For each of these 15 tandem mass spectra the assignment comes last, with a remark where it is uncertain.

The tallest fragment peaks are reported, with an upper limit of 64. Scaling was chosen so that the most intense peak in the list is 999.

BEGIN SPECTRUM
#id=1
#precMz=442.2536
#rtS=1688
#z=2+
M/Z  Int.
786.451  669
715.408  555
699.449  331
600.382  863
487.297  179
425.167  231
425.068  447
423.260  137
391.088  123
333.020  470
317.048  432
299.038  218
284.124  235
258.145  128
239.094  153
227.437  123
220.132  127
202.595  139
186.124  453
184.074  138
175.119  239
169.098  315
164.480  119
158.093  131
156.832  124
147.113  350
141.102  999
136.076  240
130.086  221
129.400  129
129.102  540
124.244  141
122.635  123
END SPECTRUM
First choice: APDPTVRK (confidence 25%)
Explained peaks:
| m/z | ion |
|---|---|
| 129.102 | y1-H2O |
| 130.086 | y1-NH3 |
| 141.102 | a2 |
| 147.113 | y1 |
| 169.098 | b2 |
| 284.124 | b3 |
| 600.382 | y5 |
| 715.408 | y6 |

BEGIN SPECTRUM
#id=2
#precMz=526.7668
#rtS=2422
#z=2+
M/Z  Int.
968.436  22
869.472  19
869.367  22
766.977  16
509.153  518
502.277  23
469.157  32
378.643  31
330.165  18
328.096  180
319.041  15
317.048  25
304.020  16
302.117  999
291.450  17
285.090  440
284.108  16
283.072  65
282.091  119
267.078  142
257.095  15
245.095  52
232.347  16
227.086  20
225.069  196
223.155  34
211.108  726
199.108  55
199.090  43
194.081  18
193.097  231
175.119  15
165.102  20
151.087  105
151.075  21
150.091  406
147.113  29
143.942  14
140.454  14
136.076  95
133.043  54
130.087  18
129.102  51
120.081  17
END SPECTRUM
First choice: not identified

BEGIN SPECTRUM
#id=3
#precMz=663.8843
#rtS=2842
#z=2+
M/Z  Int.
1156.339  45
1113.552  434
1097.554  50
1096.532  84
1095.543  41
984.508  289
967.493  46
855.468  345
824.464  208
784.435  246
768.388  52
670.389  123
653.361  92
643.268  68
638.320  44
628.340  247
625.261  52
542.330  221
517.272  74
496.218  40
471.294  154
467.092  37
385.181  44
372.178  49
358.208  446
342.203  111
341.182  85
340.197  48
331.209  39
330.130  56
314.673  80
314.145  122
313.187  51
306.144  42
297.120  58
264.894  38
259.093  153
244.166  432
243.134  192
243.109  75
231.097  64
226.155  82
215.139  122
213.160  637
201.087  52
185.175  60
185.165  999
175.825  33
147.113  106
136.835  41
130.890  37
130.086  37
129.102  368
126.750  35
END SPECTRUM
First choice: no reliable match

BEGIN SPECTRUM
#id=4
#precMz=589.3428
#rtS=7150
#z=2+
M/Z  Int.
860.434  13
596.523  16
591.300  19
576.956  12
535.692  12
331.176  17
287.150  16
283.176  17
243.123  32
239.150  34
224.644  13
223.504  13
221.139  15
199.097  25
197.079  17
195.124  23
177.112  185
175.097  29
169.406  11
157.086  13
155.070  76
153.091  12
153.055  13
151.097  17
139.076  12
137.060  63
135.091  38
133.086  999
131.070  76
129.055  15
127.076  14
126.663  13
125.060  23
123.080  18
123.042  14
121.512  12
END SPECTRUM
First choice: unassigned

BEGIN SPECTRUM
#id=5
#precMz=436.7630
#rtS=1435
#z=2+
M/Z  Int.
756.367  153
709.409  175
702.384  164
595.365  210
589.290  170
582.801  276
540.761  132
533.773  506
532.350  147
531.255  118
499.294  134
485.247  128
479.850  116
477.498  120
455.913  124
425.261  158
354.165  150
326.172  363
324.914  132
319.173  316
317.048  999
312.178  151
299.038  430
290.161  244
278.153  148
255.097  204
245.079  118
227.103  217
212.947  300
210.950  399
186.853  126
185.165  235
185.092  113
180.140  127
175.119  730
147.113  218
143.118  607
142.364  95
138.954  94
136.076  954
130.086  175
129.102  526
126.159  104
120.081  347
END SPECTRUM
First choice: unknown

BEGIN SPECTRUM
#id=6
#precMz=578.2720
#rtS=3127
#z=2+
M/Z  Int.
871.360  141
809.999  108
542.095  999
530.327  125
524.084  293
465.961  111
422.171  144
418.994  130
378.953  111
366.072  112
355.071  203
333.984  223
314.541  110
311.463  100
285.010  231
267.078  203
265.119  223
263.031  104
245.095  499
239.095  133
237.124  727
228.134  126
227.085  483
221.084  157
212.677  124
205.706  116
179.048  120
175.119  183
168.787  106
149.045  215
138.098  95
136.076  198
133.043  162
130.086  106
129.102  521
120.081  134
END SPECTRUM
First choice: not identified

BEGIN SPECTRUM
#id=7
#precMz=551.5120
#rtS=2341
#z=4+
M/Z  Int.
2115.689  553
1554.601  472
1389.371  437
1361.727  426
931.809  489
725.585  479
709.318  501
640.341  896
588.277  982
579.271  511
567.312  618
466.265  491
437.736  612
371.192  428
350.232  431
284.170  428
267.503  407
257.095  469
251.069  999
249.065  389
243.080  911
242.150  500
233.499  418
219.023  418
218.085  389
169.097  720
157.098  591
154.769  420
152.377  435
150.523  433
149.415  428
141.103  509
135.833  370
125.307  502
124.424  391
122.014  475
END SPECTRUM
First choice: unknown

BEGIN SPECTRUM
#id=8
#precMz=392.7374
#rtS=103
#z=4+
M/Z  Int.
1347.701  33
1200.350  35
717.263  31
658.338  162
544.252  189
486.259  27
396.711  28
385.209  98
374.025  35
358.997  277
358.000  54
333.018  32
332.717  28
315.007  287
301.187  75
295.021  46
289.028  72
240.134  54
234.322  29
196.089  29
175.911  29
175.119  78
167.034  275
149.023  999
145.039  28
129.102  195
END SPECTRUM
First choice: no reliable match

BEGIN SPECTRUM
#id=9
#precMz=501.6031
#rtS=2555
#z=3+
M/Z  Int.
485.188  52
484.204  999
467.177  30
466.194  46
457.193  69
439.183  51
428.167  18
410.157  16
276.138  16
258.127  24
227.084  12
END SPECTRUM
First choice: unknown

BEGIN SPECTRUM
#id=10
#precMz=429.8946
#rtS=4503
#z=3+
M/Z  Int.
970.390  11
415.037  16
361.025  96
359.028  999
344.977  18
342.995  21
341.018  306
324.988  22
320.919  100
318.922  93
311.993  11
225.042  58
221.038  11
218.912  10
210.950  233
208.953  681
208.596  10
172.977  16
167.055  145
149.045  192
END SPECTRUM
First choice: unassigned

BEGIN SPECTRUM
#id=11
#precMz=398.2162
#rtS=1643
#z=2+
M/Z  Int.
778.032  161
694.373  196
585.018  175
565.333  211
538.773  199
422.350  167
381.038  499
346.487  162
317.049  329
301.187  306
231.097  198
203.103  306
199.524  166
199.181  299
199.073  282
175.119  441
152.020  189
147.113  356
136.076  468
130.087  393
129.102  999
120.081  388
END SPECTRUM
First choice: TETAVFK (confidence 65%)
Explained peaks:
| m/z | ion |
|---|---|
| 120.081 | F immonium |
| 129.102 | y1-H2O |
| 130.087 | y1-NH3 |
| 147.113 | y1 |
| 203.103 | a2 |
| 231.097 | b2 |
| 565.333 | y5 |
| 694.373 | y6 |

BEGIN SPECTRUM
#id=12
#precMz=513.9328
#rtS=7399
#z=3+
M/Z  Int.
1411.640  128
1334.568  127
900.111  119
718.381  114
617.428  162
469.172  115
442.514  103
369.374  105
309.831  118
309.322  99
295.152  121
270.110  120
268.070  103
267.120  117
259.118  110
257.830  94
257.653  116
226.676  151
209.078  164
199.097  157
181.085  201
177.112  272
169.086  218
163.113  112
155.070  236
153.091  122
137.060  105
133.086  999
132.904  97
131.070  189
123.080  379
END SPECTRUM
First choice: no confident match

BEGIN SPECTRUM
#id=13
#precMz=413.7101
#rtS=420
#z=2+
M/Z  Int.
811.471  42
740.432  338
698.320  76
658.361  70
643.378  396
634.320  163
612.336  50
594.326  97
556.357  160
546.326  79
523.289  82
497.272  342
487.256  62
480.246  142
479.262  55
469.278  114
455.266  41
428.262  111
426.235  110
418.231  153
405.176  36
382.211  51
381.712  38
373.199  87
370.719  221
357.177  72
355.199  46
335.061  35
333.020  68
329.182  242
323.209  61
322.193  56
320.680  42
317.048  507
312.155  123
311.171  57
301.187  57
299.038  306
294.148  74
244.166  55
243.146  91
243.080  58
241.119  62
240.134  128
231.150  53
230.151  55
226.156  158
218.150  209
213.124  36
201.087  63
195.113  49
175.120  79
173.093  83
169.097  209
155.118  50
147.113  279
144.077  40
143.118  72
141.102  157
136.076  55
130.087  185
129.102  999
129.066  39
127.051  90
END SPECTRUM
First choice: none found

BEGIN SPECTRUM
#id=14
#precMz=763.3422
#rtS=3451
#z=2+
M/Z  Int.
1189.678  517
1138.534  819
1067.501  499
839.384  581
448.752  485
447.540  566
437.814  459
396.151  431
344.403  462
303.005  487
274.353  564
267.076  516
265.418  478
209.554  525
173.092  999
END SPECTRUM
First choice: NGSEADIDEGLYSR (confidence 60%)
Explained peaks:
| m/z | ion |
|---|---|
| 839.384 | y7 |
| 1067.501 | y9 |
| 1138.534 | y10 |

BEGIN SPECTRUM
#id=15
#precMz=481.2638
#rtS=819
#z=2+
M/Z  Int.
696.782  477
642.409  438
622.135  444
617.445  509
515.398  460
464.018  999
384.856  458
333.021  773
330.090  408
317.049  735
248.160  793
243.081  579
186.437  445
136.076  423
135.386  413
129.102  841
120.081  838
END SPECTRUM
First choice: KEVEDLTK (confidence 45%)
Explained peaks:
| m/z | ion |
|---|---|
| 129.102 | y1-H2O |
| 248.160 | y2 |

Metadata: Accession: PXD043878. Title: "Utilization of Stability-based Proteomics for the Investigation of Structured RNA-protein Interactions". The biological material was derived from Homo sapiens. The sample: strain: LNCaP; material: nuclear lysate. The proteins were cleaved with trypsin. Peptides were fragmented with HCD and the spectra were recorded on Orbitrap Exploris 480.